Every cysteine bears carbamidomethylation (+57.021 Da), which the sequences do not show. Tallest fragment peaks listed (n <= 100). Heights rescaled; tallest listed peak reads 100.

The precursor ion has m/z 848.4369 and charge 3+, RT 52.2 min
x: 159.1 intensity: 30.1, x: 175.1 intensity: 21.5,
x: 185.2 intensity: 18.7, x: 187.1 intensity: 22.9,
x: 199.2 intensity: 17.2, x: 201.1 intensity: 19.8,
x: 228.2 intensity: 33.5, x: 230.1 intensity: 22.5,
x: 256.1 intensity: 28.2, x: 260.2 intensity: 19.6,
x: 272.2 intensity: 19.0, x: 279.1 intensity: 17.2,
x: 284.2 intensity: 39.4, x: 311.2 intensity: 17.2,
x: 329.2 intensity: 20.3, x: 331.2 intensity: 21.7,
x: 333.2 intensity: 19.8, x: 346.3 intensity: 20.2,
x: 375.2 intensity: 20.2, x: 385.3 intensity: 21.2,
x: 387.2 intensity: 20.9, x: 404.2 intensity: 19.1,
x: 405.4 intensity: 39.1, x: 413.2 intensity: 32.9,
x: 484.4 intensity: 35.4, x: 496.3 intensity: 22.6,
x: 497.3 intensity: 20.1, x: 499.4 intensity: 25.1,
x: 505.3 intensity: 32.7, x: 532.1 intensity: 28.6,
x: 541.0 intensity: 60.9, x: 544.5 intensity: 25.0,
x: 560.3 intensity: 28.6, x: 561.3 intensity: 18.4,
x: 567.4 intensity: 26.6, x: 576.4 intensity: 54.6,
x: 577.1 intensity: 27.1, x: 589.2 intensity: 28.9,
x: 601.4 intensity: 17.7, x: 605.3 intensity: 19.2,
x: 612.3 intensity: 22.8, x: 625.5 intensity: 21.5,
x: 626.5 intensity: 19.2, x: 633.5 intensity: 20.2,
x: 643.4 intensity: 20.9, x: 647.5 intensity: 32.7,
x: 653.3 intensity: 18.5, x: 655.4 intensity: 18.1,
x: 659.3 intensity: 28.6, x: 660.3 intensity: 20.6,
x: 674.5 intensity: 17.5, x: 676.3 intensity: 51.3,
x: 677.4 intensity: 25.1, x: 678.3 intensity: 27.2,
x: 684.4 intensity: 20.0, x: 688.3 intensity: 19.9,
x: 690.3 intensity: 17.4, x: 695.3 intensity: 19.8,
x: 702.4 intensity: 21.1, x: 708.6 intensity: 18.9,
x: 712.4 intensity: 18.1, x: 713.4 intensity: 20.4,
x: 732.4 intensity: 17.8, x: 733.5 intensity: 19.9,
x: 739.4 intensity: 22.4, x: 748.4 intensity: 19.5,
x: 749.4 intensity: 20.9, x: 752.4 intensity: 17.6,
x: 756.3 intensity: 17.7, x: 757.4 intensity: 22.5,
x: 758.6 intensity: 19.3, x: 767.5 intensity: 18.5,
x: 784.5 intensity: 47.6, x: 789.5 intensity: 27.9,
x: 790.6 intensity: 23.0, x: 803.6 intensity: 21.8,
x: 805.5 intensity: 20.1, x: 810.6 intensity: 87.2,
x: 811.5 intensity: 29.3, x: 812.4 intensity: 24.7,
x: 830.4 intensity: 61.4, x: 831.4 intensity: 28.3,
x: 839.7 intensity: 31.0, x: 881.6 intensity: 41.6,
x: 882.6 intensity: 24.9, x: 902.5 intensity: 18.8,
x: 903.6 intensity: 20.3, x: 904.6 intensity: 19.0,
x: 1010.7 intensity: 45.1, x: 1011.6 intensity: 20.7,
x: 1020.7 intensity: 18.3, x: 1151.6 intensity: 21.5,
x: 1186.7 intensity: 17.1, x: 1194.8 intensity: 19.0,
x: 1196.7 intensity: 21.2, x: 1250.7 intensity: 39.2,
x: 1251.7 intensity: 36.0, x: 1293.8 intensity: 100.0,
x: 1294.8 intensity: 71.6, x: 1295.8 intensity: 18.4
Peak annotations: y1 +R at 175.1, y2 +P at 272.2, y4 +VQ at 499.4, y6 +TL at 713.4, y7 +P at 810.6, y8 +A at 881.6, y9 +E at 1010.7, y10 +W at 1196.7, y11 +P at 1293.8, y11 2+ at 647.5, y13 2+ +AV at 732.4, b6 at 733.5, b8 2+ +M(+15.99)E at 505.3, b9 2+ +A at 541.0, b10 +A at 1151.6, b10 2+ at 576.4, b11 +V at 1250.7, b12 2+ +P at 674.5, b13 2+ +W at 767.5, Imm-W at 159.1, y7 M+1 at 811.5, y8 M+1 at 882.6, y9 M+1 at 1011.6, b11 M+1 at 1251.7, y11 M+1 at 1294.8
Interpretation: HTIFPHM(+15.99)EAAVPWEAPTLVQPR [95%]
Modifications: oxidation on M7 | Error: +3.8 ppm | Bond coverage: 13 of 21 | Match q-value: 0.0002 | Protein match: Uncharacterized protein (Tb04.2L9.800, Q581S8) | Location: 243-264 | Taxon: Trypanosoma brucei | Measured neutral mass: 2542.289 Da

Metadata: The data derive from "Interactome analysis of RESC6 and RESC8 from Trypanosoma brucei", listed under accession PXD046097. Species sampled: Trypanosoma brucei. Proteolysis: trypsin. Recorded with HCD fragmentation (instrument: Orbitrap Fusion Lumos). Low-resolution MS/MS; allow 0.5 m/z on fragment masses.